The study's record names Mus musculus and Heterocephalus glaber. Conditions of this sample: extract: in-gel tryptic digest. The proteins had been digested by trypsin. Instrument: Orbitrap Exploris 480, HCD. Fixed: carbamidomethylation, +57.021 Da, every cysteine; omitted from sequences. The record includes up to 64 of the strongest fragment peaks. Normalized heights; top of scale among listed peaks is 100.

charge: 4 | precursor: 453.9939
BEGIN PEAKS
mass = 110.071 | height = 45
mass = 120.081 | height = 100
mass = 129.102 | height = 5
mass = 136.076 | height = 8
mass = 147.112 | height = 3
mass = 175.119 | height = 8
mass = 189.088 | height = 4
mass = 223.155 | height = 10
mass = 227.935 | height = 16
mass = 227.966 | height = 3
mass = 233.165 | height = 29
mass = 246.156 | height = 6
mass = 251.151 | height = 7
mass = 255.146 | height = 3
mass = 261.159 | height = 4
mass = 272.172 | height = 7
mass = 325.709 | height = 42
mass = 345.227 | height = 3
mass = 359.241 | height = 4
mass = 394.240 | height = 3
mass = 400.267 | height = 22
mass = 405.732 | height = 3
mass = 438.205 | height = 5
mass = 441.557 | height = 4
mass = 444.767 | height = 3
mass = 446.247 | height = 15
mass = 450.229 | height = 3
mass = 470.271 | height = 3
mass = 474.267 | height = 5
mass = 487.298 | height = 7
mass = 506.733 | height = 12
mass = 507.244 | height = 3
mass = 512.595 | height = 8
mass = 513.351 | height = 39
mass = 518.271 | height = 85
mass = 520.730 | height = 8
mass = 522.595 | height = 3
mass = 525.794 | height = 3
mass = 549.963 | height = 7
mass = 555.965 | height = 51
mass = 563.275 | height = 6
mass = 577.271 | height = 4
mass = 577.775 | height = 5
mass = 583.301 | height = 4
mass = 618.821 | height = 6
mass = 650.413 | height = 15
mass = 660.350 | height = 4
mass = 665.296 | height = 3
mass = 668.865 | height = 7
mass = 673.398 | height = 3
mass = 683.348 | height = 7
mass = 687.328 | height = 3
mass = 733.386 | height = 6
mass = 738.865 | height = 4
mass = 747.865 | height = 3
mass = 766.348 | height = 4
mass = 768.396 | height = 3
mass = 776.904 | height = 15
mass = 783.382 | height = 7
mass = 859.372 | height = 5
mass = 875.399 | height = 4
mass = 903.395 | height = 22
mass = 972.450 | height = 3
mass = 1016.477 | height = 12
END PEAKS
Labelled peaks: 110.071 imm H | 120.081 imm F | 136.076 imm Y | 175.119 y1 | 223.155 internal-HI-CO | 233.165 a2 | 251.151 internal-HI | 255.146 y2-NH3 | 261.159 b2 | 272.172 y2 | 325.709 y5++ | 394.240 y6++ | 400.267 y3 | 444.767 y7++ | 446.247 y10+++ | 513.351 y4 | 518.271 y12+++ | 555.965 y13+++ | 650.413 y5 | 660.350 y10-NH3++ | 668.865 y10++ | 733.386 y11++ | 768.396 y12-NH3++ | 776.904 y12++
Peptide: FLSEYRETHHIKPR
ID confidence: very high
PTMs: none; Chemical formula: C82H125N25O22; Precursor error: +1.9 ppm; Intensity explained: 70%; Bonds covered: 11 of 13; Precursor neutral mass: 1811.946 Da; Stretches of unproven order: Y5-E7